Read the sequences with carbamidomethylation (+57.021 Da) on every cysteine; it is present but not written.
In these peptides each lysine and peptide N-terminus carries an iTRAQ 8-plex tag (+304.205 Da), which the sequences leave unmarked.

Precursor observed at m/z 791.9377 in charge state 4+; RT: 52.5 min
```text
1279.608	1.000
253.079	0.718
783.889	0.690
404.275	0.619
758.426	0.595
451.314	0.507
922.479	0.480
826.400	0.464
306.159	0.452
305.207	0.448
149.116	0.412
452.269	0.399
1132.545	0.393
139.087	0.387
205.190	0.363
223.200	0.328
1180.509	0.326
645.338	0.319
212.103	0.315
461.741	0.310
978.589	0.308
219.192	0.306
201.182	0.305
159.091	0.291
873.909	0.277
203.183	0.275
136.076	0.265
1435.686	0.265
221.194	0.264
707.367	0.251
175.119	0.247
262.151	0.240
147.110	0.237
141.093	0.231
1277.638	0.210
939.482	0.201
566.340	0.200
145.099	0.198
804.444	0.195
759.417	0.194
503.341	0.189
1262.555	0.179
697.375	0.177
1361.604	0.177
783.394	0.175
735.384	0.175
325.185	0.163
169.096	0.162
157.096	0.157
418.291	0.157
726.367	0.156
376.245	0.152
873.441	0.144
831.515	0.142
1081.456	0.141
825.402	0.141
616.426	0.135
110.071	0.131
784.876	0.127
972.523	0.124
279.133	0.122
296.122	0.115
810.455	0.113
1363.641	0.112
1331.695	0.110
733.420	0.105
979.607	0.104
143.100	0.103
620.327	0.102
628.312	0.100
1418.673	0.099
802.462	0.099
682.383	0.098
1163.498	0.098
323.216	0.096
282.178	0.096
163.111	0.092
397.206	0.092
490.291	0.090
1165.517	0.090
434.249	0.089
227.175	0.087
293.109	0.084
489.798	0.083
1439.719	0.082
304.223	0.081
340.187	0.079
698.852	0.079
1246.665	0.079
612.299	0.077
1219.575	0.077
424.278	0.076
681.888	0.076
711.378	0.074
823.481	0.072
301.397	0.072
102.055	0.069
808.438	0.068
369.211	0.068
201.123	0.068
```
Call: VVITNFPSEAAVTVSVPNIPGSDDK
Confidence in the match: fairly high
Competing matches: nothing close
Modified residues: only the fixed ones | Molecular formula: C127[13C]14H230N34[15N]2O45 | Calculated mass: 3163.7226 Da | Precursor error: -0.3 ppm | Explained intensity: 16% | Cleavages seen: 10 of 24
Fragment assignments: 102.055 [immonium E], 404.275 [b1+], 451.314 [y1+], 461.741 [y6++], 503.341 [b2+], 566.340 [y2+], 616.426 [b3+], 808.438 [y13-NH3++], 825.402 [y5+], 831.515 [b5+], 922.479 [y6+], 978.589 [b6+], 1246.665 [y9+], 1331.695 [y23++]

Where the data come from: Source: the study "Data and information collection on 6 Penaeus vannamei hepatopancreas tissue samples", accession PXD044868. The sample analysed here came from Penaeus vannamei. Conditions of this sample: material: hepatopancreas; treatment: white spot syndrome virus infection; time: 12 h post infection. Proteins were cut into peptides with trypsin. The experiment used Q Exactive HF as its mass spectrometer.